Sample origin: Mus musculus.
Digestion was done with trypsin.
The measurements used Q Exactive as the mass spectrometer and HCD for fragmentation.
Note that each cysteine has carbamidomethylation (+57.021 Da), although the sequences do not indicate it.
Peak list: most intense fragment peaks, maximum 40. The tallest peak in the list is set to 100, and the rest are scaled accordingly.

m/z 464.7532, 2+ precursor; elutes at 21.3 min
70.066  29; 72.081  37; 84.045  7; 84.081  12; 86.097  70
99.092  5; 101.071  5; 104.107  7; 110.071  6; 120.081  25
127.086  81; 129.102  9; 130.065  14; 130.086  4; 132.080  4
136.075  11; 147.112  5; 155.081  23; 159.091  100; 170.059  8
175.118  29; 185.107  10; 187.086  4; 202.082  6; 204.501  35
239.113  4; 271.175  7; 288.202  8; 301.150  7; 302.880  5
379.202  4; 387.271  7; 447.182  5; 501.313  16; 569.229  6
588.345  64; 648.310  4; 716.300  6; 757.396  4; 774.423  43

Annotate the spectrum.
175.118 [y(1) +R] | 288.202 [y(2) +L] | 387.271 [y(3) +V] | 501.313 [y(4) +N] | 588.345 [y(5) +S] | 774.423 [y(6) +W] | 84.045 [b(1) +[Delta:H(2)C(2)]-G] | 155.081 [b(2) +A] | 271.175 [y(2)-NH3] | 757.396 [y(6)-NH3] | 379.202 [y(6)-NH3^2] | 127.086 [a(2)] | 202.082 [int. SN] | 301.150 [int. SNV] | 72.081 [Imm-V] | 86.097 [Imm-L/I] | 159.091 [Imm-W]

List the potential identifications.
{"[Delta:H(2)C(2)]-GAWSNVLR": "good, 85%", "other": "speculative, 15%"}

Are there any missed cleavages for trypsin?
Zero.